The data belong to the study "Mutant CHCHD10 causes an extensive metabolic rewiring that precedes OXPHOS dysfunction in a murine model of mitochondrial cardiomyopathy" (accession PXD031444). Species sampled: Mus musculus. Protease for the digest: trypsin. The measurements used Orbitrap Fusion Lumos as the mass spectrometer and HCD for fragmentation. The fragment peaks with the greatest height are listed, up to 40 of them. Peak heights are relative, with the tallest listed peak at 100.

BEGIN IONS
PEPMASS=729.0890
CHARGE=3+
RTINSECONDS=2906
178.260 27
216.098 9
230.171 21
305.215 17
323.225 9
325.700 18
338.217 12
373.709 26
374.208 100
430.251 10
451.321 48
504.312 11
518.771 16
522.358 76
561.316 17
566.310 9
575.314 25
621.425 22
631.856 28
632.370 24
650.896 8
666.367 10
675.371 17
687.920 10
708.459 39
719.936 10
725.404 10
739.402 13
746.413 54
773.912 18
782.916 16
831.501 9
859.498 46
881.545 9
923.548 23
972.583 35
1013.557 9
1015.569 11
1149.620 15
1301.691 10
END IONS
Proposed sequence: [TMTpro]-RGNN[Deamidated]TTSLLSQSVAK[TMTpro]
Estimated probability: 0.80
Runners-up: [TMTpro]-RGN[Deamidated]NTTSLLSQSVAK[TMTpro] [0.15]
Measured neutral mass: 2184.245 Da
Peak assignments (top candidate): 451.321 y(1), 522.358 y(2), 621.425 y(3), 708.459 y(4), 923.548 y(6), 374.208 b(4)++, 518.771 b(7)++, 1149.620 b(8), 575.314 b(8)++, 631.856 b(9)++, 675.371 b(10)++, 739.402 b(11)++, 782.916 b(12)++, 566.310 b(8)-H2O++, 666.367 b(10)-H2O++, 773.912 b(12)-H2O++, 216.098 int SQ, 305.215 cleaved tag